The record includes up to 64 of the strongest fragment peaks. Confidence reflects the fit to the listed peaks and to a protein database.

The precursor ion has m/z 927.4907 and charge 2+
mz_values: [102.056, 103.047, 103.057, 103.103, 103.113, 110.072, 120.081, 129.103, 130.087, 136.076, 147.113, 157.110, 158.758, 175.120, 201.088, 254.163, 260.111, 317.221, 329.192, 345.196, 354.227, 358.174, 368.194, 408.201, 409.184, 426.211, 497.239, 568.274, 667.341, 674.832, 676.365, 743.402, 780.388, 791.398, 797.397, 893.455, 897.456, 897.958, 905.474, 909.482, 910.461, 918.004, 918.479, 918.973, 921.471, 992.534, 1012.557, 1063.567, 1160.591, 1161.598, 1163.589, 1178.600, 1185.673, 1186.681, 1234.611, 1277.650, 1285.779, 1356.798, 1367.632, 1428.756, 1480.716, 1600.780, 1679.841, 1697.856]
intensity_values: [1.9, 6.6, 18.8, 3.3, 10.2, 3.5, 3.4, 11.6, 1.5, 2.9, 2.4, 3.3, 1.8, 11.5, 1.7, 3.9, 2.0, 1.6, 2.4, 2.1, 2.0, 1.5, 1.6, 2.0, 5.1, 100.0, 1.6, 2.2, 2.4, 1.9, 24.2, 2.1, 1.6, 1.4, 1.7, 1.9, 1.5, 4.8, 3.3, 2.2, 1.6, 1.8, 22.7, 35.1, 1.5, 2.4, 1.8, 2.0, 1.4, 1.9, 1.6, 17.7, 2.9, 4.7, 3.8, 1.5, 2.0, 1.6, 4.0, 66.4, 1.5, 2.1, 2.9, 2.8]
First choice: RPGDPAWLVADSTLAER
Reliability: good
Alternative assignments: -
PTMs: none; Elemental formula: C81H128N24O26; Monoisotopic mass: 1852.9432 Da; Share of listed intensity explained: 70%; Backbone bonds with an ion: 8 of 16; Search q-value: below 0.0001; Protein match: UDP-glucose 4-epimerase (galE, Q72CC3); Protein positions: 288-304; Organism: Nitratidesulfovibrio vulgaris; Precursor neutral mass: 1852.967 Da
Ion assignments: 102.056 E immonium; 157.110 y1-H2O; 175.120 y1; 201.088 internal AE; 254.163 b2; 358.174 y3-NH3; 408.201 b4-H2O; 409.184 b4-NH3; 426.211 b4; 674.832 b13-H2O²⁺; 676.365 y6; 780.388 b7; 791.398 y7; 918.479 precursor-H2O²⁺; 918.973 precursor-NH3²⁺; 992.534 b9; 1063.567 b10; 1160.591 b11-H2O; 1161.598 b11-H2O iso1; 1178.600 b11; 1428.756 y13; 1679.841 b16; 1697.856 y16

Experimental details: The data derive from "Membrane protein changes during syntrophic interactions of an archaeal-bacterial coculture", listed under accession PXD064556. The study covers Nitratidesulfovibrio vulgaris str. Hildenborough and Methanococcus maripaludis S2. Protein cleavage by trypsin. MS/MS on Orbitrap Exploris 480, fragmentation by HCD.